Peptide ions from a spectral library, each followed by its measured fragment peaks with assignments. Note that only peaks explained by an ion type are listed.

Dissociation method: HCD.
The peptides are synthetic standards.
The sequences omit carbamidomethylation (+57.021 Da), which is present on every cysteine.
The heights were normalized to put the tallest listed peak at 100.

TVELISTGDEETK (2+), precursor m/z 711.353
129.102	3	y1-H2O
173.128	93	a2
201.123	60	b2
215.139	12	EL-CO internal
229.118	4	VE internal
243.134	15	EL internal
248.160	10	y2
312.155	5	b3-H2O
330.166	70	b3
342.202	4	VEL internal
356.219	3	ELI internal
359.192	5	y3-H2O
377.203	6	y3
415.255	7	a4
425.239	9	b4-H2O
443.250	32	b4
488.234	3	y4-H2O
506.245	14	y4
538.322	3	b5-H2O
556.334	3	b5
621.274	4	y5
678.293	22	y6
761.330	3	y7-H2O
779.341	25	y7
848.361	7	y8-H2O
866.373	100	y8
961.448	3	y9-H2O
979.457	49	y9
1092.541	22	y10
1203.568	6	y11-H2O
1221.583	30	y11
Posterior probability: 99%

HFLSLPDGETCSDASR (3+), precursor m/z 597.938
110.072	53	H immonium
120.081	48	F immonium
173.129	23	LS-CO internal
175.119	31	y1
187.071	19	GE internal
201.124	27	LS internal
213.087	37	PD internal
257.139	18	a2
270.108	19	PDG internal
285.134	62	b2
333.188	41	y3
380.208	32	b3-H2O
398.217	29	b3
448.212	27	y4
467.239	43	b4-H2O
485.254	37	b4
535.245	100	y5
580.328	80	b5-H2O
588.726	24	y11-H2O^2+
695.277	86	y6
796.323	73	y7
996.482	21	b9
Posterior probability: 99%